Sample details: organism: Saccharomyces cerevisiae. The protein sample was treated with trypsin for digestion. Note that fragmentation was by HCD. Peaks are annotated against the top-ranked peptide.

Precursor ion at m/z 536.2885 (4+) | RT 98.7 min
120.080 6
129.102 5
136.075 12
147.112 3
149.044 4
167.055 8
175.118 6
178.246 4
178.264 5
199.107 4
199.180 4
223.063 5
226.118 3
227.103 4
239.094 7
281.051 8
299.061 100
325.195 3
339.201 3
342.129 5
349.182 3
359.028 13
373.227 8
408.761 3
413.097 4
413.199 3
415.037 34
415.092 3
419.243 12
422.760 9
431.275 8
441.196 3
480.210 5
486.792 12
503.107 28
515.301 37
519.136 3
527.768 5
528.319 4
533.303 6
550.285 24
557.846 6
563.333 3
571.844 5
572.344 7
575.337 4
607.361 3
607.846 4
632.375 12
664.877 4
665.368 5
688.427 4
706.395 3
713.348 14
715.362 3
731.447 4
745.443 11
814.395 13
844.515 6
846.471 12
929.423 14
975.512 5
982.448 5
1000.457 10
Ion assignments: 175.12 y(1) +R, 419.24 y(3) +ML, 550.29 y(4) +M, 713.35 y(5) +Y, 814.40 y(6) +T, 929.42 y(7) +D, 1000.46 y(8) +A, 575.34 b(5), 688.43 b(6) +L, 745.44 b(7) +G, 373.23 b(7)^2, 844.52 b(8) +V, 422.76 b(8)^2, 486.79 b(9)^2 +Q, 515.30 b(10)^2 +G, 571.84 b(11)^2 +L, 607.36 b(12)^2 +A, 664.88 b(13)^2 +D, 982.45 y(8)-H2O, 563.33 b(11)-NH3^2, 706.40 b(14)-H2O^2, 975.51 b(18)-H2O^2, 136.08 imm. Y
Proposed peptides:
#1 HRPIALGVQGLADTYMMLR (prob. 0.99)
Molecular formula: C94H156N28O25S2 | Calculated monoisotopic mass: 2141.1238 Da | Matched intensity: 38% | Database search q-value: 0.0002 | Residues whose order the peaks leave open: H1-A5, M17-L18